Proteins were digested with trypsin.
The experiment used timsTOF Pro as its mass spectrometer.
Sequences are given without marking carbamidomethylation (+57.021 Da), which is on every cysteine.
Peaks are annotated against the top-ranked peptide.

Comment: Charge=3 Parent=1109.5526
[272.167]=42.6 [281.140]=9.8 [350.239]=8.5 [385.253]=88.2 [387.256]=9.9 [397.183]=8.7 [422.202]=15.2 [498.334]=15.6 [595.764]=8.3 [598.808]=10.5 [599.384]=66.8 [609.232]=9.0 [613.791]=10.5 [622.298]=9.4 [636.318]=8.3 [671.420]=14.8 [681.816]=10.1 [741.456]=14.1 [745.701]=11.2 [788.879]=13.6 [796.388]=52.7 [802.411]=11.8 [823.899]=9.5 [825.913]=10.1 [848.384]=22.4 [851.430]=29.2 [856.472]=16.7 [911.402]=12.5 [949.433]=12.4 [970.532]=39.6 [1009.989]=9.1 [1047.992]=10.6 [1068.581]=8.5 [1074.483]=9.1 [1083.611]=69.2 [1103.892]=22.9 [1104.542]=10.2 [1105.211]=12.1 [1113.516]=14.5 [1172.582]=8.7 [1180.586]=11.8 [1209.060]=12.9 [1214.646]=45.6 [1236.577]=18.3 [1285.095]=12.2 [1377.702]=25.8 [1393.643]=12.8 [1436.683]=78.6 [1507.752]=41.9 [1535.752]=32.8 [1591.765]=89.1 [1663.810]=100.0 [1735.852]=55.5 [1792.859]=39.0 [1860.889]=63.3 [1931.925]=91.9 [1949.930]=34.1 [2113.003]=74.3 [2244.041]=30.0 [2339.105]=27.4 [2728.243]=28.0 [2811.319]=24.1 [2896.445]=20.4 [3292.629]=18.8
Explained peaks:
* 272.167 = y2+
* 385.253 = y3+
* 498.334 = y4+
* 599.384 = y5+
* 741.456 = y7+
* 856.472 = y8+
* 970.532 = y9+
* 1083.611 = y10+
* 1214.646 = y11+
* 1377.702 = y12+
* 1507.752 = y28++
* 851.430 = b7+
* 1436.683 = b12+
* 1535.752 = b13+
* 1663.810 = b15+
* 1949.930 = b19+
* 2113.003 = b20+
* 2244.041 = b21+
* 2728.243 = b26+
* 636.318 = b11-H2O++
* 823.899 = b15-NH3++
* 1860.889 = b18-H2O+
* 1931.925 = b19-H2O+
* 1047.992 = b20-H2O++
* 1113.516 = b21-H2O++
* 2339.105 = b22-H2O+
* 1285.095 = b24-NH3++
* 2811.319 = b27-H2O+
* 1103.892 = precursor-NH3+++
Peptide: ALQLDFYHTSLM(+15.99)VGAAGSAYMINDAATILPR, probability 0.99
Modified residues: oxidation on M12; Elemental formula: C148H232N38O45S2; Mass error: -3.5 ppm; Intensity explained: 66%; Observed mass: 3325.636 Da; Order taken from the database: A1-Q3, L4-Y7, H8-M12, G14-A15, A16-A19, P30-R31